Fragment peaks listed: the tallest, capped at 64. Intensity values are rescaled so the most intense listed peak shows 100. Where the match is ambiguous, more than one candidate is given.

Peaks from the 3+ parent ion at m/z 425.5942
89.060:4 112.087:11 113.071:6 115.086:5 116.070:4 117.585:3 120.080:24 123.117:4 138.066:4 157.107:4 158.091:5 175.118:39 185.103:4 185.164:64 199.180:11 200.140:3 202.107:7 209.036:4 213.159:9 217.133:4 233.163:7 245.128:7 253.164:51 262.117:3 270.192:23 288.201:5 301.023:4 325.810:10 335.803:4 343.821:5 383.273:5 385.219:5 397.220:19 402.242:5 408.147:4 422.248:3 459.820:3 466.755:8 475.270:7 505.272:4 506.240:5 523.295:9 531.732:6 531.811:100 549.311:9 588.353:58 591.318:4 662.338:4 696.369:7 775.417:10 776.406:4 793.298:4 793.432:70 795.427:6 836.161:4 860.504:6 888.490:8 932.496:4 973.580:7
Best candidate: VILRPFFNIR (firm, 99%)
Formula: C62H99N17O12; Theoretical neutral mass: 1273.7659 Da; Precursor error: -4.0 ppm; Intensity explained: 71%; Bond coverage: 8 of 9; Protein match: Putative Response regulator with HD domain (NITMOv2_1447, A0A0K2GAG8); Neutral mass: 1273.761 Da; Order not shown by the fragments: P5-F6
Labelled peaks:
ion	m/z
imm. R-NH3	112.087
imm. F	120.080
y1-H2O	157.107
y1-NH3	158.091
y1	175.118
a2	185.164
b2	213.159
internal PF-CO	217.133
b4-NH3++	233.163
internal PF	245.128
internal FN	262.117
y2-H2O	270.192
y2	288.201
internal ILR	383.273
y3-NH3	385.219
y6++	397.220
y3	402.242
y7-NH3++	466.755
y7++	475.270
internal PFFN	506.240
y8-NH3++	523.295
y8++	531.811
y4	549.311
y9++	588.353
y6-NH3	776.406
y6	793.432
y7-NH3	932.496

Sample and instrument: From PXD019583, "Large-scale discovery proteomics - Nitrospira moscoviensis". This sample is of Nitrospira moscoviensis origin. Experimental condition: run type: fraction series; strain: M-1; genome: NZ_CP011801.1; material: cells; medium: NOB mineral salts medium with nitrite; setting: membrane bioreactor, steady state; extract: soluble protein fraction, high pH reversed-phase fractionated; fraction: high pH fraction 8. Peptides were produced with trypsin as the protease. The instrument in this experiment was Q Exactive.